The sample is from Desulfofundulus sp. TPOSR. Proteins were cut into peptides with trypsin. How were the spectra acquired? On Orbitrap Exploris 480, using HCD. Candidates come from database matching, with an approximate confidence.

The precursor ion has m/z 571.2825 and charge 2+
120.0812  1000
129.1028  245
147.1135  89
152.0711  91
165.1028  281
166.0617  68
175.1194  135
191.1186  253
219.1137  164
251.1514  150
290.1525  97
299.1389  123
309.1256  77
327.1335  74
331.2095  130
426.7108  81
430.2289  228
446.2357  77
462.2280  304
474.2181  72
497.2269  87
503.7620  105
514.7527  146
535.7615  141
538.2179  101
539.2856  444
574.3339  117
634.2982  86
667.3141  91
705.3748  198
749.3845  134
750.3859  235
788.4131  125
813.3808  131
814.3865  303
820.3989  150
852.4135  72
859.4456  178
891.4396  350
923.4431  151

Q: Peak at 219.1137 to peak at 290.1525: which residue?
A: Subtraction gives 71.0388, which matches the residue mass of alanine (A) (71.0371).

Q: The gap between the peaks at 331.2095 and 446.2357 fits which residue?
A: Observed difference: 115.0262. Matching residue: aspartate (D). Residue mass: 115.0269.

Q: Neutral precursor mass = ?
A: 1140.550 Da [(m/z − 1.00728) × 2].

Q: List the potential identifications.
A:
- AFAM(ox)MKDGVR: 95%

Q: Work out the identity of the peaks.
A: imm. F (120.0812); y1 (175.1194); a2 (191.1186); b2 (219.1137); b3 (290.1525); y3 (331.2095); y7++ (426.7108); y8-CH4SO++ (430.2289); y4 (446.2357); y8++ (462.2280); y9-CH4SO++ (503.7620); y9++ (535.7615); parent-CH4SO++ (539.2856); y5 (574.3339); y6 (705.3748); y7-CH4SO (788.4131); y7 (852.4135); y8-CH4SO (859.4456); y8 (923.4431)